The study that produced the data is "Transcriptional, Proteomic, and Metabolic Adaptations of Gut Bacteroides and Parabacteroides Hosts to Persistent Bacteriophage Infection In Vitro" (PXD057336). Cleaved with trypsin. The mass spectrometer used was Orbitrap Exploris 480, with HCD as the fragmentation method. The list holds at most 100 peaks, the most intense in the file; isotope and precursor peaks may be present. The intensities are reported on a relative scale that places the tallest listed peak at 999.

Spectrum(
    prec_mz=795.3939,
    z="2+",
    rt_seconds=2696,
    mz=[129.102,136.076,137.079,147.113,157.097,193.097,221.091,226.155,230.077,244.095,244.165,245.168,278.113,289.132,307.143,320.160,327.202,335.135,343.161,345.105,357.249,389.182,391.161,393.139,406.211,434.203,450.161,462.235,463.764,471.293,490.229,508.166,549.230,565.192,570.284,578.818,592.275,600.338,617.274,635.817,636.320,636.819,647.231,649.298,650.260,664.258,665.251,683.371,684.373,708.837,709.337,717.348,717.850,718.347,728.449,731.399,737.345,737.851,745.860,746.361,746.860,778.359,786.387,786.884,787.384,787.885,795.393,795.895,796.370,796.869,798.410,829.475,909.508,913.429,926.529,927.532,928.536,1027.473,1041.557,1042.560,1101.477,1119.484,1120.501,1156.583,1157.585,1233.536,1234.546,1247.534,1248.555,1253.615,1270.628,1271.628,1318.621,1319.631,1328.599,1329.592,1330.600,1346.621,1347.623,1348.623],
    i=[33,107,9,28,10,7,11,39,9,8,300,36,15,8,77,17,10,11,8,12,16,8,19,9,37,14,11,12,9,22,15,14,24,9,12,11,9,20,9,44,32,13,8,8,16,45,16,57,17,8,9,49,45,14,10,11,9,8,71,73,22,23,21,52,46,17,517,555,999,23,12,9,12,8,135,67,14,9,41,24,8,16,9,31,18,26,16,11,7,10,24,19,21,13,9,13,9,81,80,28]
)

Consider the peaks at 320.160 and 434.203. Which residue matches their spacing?
Measured gap 114.043 versus residue mass 114.043: a match to asparagine (N).

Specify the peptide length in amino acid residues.
Number of residues: 14.

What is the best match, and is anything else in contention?
VGYNDDPTKENLPK, probability 99%

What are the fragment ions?
* 129.10 = a2+
* 136.08 = imm Y
* 137.08 = imm Y isotope
* 147.11 = y1+
* 157.10 = b2+
* 193.10 = internal GY-CO
* 221.09 = internal GY
* 226.16 = y2-H2O+
* 230.08 = internal ND
* 244.10 = internal EN
* 244.17 = y2+
* 245.17 = y2+ isotope
* 278.11 = internal YN
* 320.16 = b3+
* 327.20 = internal PTK
* 335.14 = internal GYN
* 345.11 = internal NDD
* 357.25 = y3+
* 393.14 = internal YND
* 406.21 = a4+
* 434.20 = b4+
* 450.16 = internal GYND
* 463.76 = y8++
* 471.29 = y4+
* 508.17 = internal YNDD
* 549.23 = b5+
* 570.28 = y10-NH3++
* 600.34 = y5+
* 617.27 = b11++
* 635.82 = y11++
* 636.32 = y11++ isotope
* 636.82 = y11++ 2nd isotope
* 647.23 = b6-NH3+
* 664.26 = b6+
* 683.37 = internal PTKENL
* 684.37 = internal PTKENL isotope
* 708.84 = y12-NH3++
* 709.34 = y12-NH3++ isotope
* 717.35 = y12++
* 717.85 = y12++ isotope
* 718.35 = y12++ 2nd isotope
* 737.35 = y13-NH3++
* 737.85 = y13-NH3++ isotope
* 745.86 = y13++
* 746.36 = y13++ isotope
* 746.86 = y13++ 2nd isotope
* 786.39 = p-H2O++
* 786.88 = p-NH3++
* 787.38 = p-NH3++ isotope
* 787.89 = p-NH3++ 2nd isotope
* 795.39 = p++
* 795.90 = p++ isotope
* 829.48 = y7+
* 909.51 = y8-NH3+
* 926.53 = y8+
* 927.53 = y8+ isotope
* 928.54 = y8+ 2nd isotope
* 1041.56 = y9+
* 1042.56 = y9+ isotope
* 1101.48 = b10-H2O+
* 1156.58 = y10+
* 1157.59 = y10+ isotope
* 1233.54 = b11+
* 1234.55 = b11+ isotope
* 1270.63 = y11+
* 1271.63 = y11+ isotope
* 1318.62 = a12+
* 1319.63 = a12+ isotope
* 1328.60 = b12-H2O+
* 1329.59 = b12-NH3+
* 1330.60 = b12-NH3+ isotope
* 1346.62 = b12+
* 1347.62 = b12+ isotope
* 1348.62 = b12+ 2nd isotope

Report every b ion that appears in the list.
b2, b3, b4, b5, b6, b11 and b12.

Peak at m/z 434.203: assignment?
The ion at m/z 434.203 is b4+, corresponding to the first 4 residues (VGYN), charge 1+.

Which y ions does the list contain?
y1, y2, y3, y4, y5, y7, y8, y9, y10, y11, y12 and y13.

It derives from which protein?
Insulinase (Peptidase family M16) (BILFYP9_01162, A0A6N2SL58, Bacteroides intestinalis), residues 893 to 906 (other genes whose proteins hold it: 6).